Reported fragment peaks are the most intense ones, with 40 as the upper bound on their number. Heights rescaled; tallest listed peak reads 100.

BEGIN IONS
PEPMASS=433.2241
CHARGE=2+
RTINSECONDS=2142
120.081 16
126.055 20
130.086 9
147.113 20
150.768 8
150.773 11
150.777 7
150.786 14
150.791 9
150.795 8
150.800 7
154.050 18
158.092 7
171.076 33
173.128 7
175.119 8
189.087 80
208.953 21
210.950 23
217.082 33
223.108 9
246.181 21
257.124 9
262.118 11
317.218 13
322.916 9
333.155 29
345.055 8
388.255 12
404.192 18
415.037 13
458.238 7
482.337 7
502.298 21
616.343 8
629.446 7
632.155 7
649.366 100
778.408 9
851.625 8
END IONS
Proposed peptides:
1. SEFNAAVK (confident)
Theoretical neutral mass: 864.4341 Da
Bond coverage: 7 of 7
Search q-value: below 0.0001
Source protein: methylmalonate-semialdehyde dehydrogenase (CoA acylating) (CHLRE_16g675650v5, A8J3L9)
Position in protein: 73-80
Species: Chlamydomonas reinhardtii
Observed mass: 864.434 Da
Ion assignments:
Imm-F	120.08
y1-NH3	130.09
y1	147.11
a2	189.09
b2	217.08
y2	246.18
int NAA	257.12
int FN	262.12
y3	317.22
int FNA	333.16
y4	388.26
int FNAA	404.19
y5	502.30
y6	649.37
y7	778.41

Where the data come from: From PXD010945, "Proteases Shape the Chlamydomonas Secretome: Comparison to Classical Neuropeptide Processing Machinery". The analysed material came from Chlamydomonas reinhardtii. Conditions of this sample: material: soluble secretome of mating gametes; extract: SDS-PAGE gel slice, tryptic digest. Proteolytic enzyme: trypsin. Data acquired on Orbitrap Fusion.